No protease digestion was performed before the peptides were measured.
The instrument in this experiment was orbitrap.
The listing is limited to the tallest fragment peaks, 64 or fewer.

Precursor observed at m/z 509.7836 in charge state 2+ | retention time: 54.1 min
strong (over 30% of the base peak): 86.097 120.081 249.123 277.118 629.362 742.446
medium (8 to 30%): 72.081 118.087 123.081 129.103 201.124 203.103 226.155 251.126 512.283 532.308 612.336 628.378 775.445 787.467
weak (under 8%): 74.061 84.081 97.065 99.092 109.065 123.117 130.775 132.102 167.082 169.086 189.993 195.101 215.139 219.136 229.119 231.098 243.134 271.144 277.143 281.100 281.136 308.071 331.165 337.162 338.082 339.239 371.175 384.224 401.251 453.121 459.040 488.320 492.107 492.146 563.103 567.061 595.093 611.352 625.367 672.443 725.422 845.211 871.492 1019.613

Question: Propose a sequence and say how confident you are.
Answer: FEIPKGTQV (confident, 98%)

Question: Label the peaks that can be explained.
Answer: immonium V = 72.081; immonium T = 74.061; immonium K-NH3 = 84.081; immonium L/I = 86.097; y1 = 118.087; immonium F = 120.081; internal EI-CO = 215.139; internal PK = 226.155; y2-NH3 = 229.119; internal EI = 243.134; a2 = 249.123; b2 = 277.118; internal IPK = 339.239; internal PKGT = 384.224; internal PKGTQ = 512.283; y5 = 532.308; y6-H2O = 611.352; y6-NH3 = 612.336; y6 = 629.362; y7-NH3 = 725.422; y7 = 742.446; y8 = 871.492